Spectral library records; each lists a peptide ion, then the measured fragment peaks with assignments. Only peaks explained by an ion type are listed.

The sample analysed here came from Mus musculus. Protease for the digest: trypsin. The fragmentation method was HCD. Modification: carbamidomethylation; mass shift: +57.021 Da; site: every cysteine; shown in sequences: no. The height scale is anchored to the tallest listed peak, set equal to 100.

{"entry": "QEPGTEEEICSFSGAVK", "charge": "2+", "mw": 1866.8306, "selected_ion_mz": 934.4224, "mz_values": [129.102, 130.086, 147.113, 155.082, 230.114, 238.119, 240.098, 246.181, 256.129, 258.111, 374.240, 385.171, 461.273, 496.205, 514.215, 643.257, 695.372, 796.868, 805.872, 855.401, 925.418, 968.490, 1097.528, 1226.568, 1355.619, 1513.695, 1610.744], "intensity_values": [28.3, 20.2, 36.4, 20.5, 41.1, 18.9, 34.7, 21.4, 31.3, 24.5, 44.3, 33.3, 27.8, 17.4, 31.2, 35.9, 33.0, 27.8, 100.0, 85.1, 24.3, 50.6, 46.0, 47.4, 22.0, 22.5, 58.1], "ion": ["y1-18", "y1-17", "y1", "int(PG)", "a2", "int(PGT-18)", "b2-18", "y2", "int(PGT)", "b2", "y4", "int(EPGT)", "y5", "b5-17", "int(PGTEE)", "int(PGTEEE)", "y7", "y15-18(2+)", "y15(2+)", "y8", "precursor-18(2+)", "y9", "y10", "y11", "y12", "y14", "y15"]}
Reliability: high, 99%

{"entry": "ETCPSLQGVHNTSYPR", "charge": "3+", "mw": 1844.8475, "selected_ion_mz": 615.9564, "mz_values": [133.043, 136.076, 175.119, 213.087, 272.173, 373.118, 437.712, 570.781, 571.278, 623.314, 636.330, 679.846, 728.373, 737.358, 874.418, 1030.507, 1158.571], "intensity_values": [100.0, 79.5, 84.0, 29.1, 25.0, 25.9, 27.5, 24.1, 43.0, 25.1, 24.2, 31.8, 77.3, 43.9, 71.0, 57.7, 24.1], "ion": ["Imm-C(cam)", "Imm-Y", "y1", "b2-18", "y2", "b3-18", "y7(2+)", "y10-18(2+)", "y10-17(2+)", "y5", "y11(2+)", "y12(2+)", "y13(2+)", "y6", "y7", "y9", "y10"]}
Reliability: high, 99%

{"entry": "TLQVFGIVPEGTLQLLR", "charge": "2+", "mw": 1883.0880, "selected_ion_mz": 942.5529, "mz_values": [175.119, 187.144, 197.129, 200.140, 215.139, 228.134, 242.149, 343.198, 442.267, 628.344, 646.363, 800.499, 1009.577, 1026.596, 1125.666, 1238.750, 1295.771, 1442.841, 1541.913], "intensity_values": [17.7, 15.9, 5.0, 8.4, 16.3, 11.1, 9.8, 32.5, 10.3, 4.7, 5.6, 14.5, 5.4, 100.0, 40.4, 11.3, 37.1, 37.3, 10.8], "ion": ["y1", "a2", "b2-18", "int(QV-28)", "b2", "int(QV)", "int(LQ)", "b3", "b4", "b6-18", "b6", "y7", "y9-17", "y9", "y10", "y11", "y12", "y13", "y14"]}
Reliability: high, 99%

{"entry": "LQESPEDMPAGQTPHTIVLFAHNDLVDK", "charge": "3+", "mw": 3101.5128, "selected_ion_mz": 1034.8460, "mz_values": [225.123, 227.103, 242.150, 258.109, 262.139, 327.130, 342.130, 345.141, 354.177, 371.193, 429.162, 437.213, 441.197, 455.227, 458.226, 473.170, 474.295, 703.363, 840.421, 911.465, 1058.531, 1078.074, 1087.075, 1152.596, 1171.615, 1270.679, 1314.658, 1323.168, 1323.660, 1366.685, 1383.770, 1484.818, 1700.905, 1718.927], "intensity_values": [40.5, 11.1, 100.0, 19.6, 9.9, 10.9, 53.8, 15.9, 15.3, 33.7, 13.7, 11.9, 10.5, 12.1, 16.2, 13.3, 14.4, 16.8, 22.1, 24.8, 18.6, 14.5, 69.9, 19.8, 22.4, 22.7, 12.4, 22.4, 39.8, 11.4, 12.2, 12.6, 10.5, 45.8], "ion": ["b2-17", "int(PE)", "b2", "int(QE)", "y2", "int(QES-18)", "int(PED)", "int(QES)", "int(PAGQ)", "b3", "int(SPED)", "int(TPHT)", "b4-17", "int(PAGQT)", "b4", "int(PEDM)", "y4", "y6", "y7", "y8", "y9", "y20-18(2+)", "y20(2+)", "y21(2+)", "y10", "y11", "y24-17(2+)", "y24(2+)", "y24(2+) 13C", "y25(2+)", "y12", "y13", "y15-18", "y15"]}
Reliability: high, 99%

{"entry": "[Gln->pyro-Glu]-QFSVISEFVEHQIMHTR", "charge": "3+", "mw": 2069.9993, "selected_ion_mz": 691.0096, "mz_values": [175.119, 217.082, 259.108, 276.167, 312.156, 328.128, 330.165, 346.140, 364.150, 413.226, 417.213, 427.198, 445.209, 461.738, 544.266, 575.794, 649.327, 657.351, 713.848, 748.358, 748.857, 757.365, 785.405, 813.907, 922.468, 1051.510], "intensity_values": [44.1, 28.6, 13.4, 16.0, 14.7, 19.7, 15.1, 47.0, 39.9, 31.4, 43.7, 51.9, 38.0, 30.3, 46.5, 19.4, 39.5, 40.6, 18.4, 13.3, 13.7, 100.0, 58.5, 64.7, 73.0, 61.2], "ion": ["y1", "int(SE)", "b2", "y2", "int(ISE-18)", "b3-18", "int(ISE)", "b3", "int(SEF)", "y3", "a4", "b4-18", "b4", "y7(2+)", "y4", "y9(2+)", "y10(2+)", "y5", "y11(2+)", "y12-18(2+)", "y12-17(2+)", "y12(2+)", "y6", "y13(2+)", "y7", "y8"]}
Reliability: high, 99%